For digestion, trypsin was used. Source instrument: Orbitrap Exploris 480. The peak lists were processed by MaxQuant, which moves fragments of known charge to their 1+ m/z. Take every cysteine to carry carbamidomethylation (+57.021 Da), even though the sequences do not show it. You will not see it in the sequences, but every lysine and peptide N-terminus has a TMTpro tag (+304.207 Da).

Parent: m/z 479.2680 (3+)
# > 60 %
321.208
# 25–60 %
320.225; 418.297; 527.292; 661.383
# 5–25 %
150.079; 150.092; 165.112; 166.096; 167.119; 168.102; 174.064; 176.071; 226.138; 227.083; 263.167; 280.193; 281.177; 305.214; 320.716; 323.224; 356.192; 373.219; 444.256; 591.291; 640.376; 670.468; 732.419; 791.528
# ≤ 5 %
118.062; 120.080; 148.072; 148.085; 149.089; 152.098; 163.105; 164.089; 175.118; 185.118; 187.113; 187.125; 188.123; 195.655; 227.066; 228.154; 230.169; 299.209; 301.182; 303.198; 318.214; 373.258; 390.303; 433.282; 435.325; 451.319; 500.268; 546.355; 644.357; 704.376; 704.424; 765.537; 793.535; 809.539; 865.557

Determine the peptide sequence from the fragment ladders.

At charge 3+, a precursor m/z of 479.2680 gives a neutral mass of 1434.782 Da.

y series, C-terminal end first, starting from the mass of water plus a proton (19.018):
y1 175.118: +156.100 = R
y3 373.219: +198.101 = a gap consistent with P + T
y4 444.256: +71.037 = A
y5 591.291: +147.035 = M(+15.99)
y6 704.376: +113.085 = L/I
The last y ion falls 731.41 short of MH+, which corresponds to a stretch of undetermined residues

The b series goes from the N-terminus, and its starting value is a proton (1.007):
b1 418.297: +417.290 = L/I with the terminal +304.21
b2 546.355: +128.058 = Q
b3 661.383: +115.028 = D
b4 732.419: +71.036 = A

Sequence with mass gaps: LQDALM[Oxidation]A<gap 198.101>R. Any L could be I.

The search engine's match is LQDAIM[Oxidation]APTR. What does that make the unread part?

PT accounts for the 198.101 gap (calc. 198.100).
The whole peptide comes to 1434.783 Da, against 1434.782 measured.

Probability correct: 99%
Fragment assignments:
661.383 b(3)
527.292 y(5)-CH4SO
418.297 b(1)
732.419 b(4)
591.291 y(5)
444.256 y(4)
305.214 intact tag
373.219 y(3)
356.192 y(3)-NH3
640.376 y(6)-CH4SO
390.303 a(1)
644.357 b(3)-NH3
546.355 b(2)
175.118 y(1)
704.424 a(4)
704.376 y(6)
187.113 y(3)^2